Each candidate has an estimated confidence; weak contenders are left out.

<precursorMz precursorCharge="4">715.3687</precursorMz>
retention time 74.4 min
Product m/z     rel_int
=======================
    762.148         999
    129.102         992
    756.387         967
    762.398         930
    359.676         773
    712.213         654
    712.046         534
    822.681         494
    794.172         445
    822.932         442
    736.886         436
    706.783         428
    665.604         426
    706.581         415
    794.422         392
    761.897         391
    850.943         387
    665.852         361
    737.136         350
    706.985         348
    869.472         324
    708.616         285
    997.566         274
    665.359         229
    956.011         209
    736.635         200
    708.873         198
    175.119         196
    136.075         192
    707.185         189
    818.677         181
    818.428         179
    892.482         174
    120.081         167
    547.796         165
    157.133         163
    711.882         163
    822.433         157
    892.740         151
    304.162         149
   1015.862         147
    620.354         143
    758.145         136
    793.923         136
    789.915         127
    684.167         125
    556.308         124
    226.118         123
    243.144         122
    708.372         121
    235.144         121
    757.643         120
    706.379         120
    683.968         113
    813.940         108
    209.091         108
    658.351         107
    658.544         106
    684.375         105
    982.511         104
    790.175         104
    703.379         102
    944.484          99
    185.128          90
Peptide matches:
#1 ALESSFAQNPLPLDEELDRLRSETK [60%]
What each peak is: {"F immonium": 120.081, "y1-H2O": 129.102, "a2": 157.133, "b2": 185.128, "y14++": 850.943, "y16++": 956.011}

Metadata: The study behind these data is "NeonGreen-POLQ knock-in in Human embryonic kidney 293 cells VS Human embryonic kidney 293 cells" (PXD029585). The sample comes from Homo sapiens. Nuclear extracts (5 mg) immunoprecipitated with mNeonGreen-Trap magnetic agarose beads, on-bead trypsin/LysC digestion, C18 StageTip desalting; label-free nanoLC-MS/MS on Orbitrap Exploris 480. Digestion of the proteins employed trypsin. Instrument used: Orbitrap Exploris 480. Fragmentation used: HCD.